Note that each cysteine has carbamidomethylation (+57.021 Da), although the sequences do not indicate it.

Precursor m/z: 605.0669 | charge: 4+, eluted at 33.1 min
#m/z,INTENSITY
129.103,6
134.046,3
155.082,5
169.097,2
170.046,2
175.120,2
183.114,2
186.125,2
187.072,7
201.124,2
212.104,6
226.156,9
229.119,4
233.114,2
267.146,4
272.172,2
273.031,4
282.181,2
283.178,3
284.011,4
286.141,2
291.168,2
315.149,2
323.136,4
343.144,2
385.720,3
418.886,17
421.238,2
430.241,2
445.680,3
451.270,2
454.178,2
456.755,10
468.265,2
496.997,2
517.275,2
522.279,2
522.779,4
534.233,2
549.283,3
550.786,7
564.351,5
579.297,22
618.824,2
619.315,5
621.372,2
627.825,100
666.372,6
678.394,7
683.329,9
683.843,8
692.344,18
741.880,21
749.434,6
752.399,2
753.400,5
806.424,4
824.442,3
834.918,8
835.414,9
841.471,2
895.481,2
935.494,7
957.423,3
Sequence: GPKPALGGAGEVEPGGMAASPTGRPR 0.99
PTMs: none | Mass error: +4.3 ppm | Matched intensity: 85% | Backbone bonds with an ion: 18 of 25 | Neutral mass: 2416.238 Da | Stretches of unproven order: G1-P2, P4-A5, G10-E11, S20-R24
Fragment annotation: 155.08 (b2), 169.10 (PA internal), 175.12 (y1), 187.07 (GE internal), 201.12 (EV-CO internal), 212.10 (PGG internal), 226.16 (PK internal), 229.12 (EV internal), 272.17 (y2), 282.18 (PAL internal), 283.18 (b3), 286.14 (GEV internal), 343.14 (PGGM internal), 385.72 (y7 2+), 418.89 (y13 3+), 421.24 (y8 2+), 451.27 (b5), 456.76 (y9 2+), 468.27 (y4-NH3), 522.28 (y10 2+), 550.79 (y11 2+), 564.35 (b6), 579.30 (y12 2+), 618.82 (y13-H2O 2+), 619.32 (y13-NH3 2+), 621.37 (b7), 627.83 (y13 2+), 666.37 (y6-NH3), 678.39 (b8), 683.33 (y14-H2O 2+), 683.84 (y14-NH3 2+), 692.34 (y14 2+), 741.88 (y15 2+), 749.43 (b9), 753.40 (y7-NH3), 806.42 (parent 3+), 824.44 (y8-NH3), 834.92 (y17 2+), 835.41 (y17 2+ M+1), 841.47 (y8), 895.48 (y9-NH3), 935.49 (b11)

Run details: The material is from Homo sapiens. Peptides were produced with trypsin as the protease. Fragmentation = HCD.